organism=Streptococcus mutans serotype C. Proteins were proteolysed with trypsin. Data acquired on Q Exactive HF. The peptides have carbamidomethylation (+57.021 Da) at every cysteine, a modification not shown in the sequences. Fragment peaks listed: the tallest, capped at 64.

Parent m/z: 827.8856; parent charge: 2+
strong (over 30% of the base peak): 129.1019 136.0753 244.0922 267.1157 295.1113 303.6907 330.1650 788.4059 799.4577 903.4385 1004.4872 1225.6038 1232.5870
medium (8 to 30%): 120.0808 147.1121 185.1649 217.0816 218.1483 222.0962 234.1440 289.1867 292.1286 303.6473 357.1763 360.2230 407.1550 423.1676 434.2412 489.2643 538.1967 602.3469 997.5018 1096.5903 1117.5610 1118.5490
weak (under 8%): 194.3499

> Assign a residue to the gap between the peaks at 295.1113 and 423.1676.
The observed gap, 128.0563, agrees with the residue mass of glutamine (Q), 128.0586.

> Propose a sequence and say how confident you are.
MYQDLTDADIEAAAK (very high)

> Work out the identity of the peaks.
- 147.11: y1
- 218.15: y2
- 289.19: y3
- 360.22: y4
- 489.26: y5
- 602.35: y6
- 788.41: y8
- 903.44: y9
- 1004.49: y10
- 1117.56: y11
- 1232.59: y12
- 295.11: b2
- 423.17: b3
- 538.20: b4
- 129.10: y1-H2O
- 267.12: a2
- 217.08: TD internal
- 244.09: QD internal
- 292.13: YQ internal
- 330.17: DLT internal
- 357.18: QDL internal
- 407.16: YQD internal
- 136.08: immonium Y

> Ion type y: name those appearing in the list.
y1, y2, y3, y4, y5, y6, y8, y9, y10, y11 and y12.

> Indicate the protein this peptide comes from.
ABC transporter ATP-binding protein (IGS65_005300, A0AAX1JZM0), residues 437 to 451.

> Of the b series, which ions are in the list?
b2, b3 and b4.

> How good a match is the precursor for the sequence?
Calculated m/z 827.8851 implies an error of +0.6 ppm.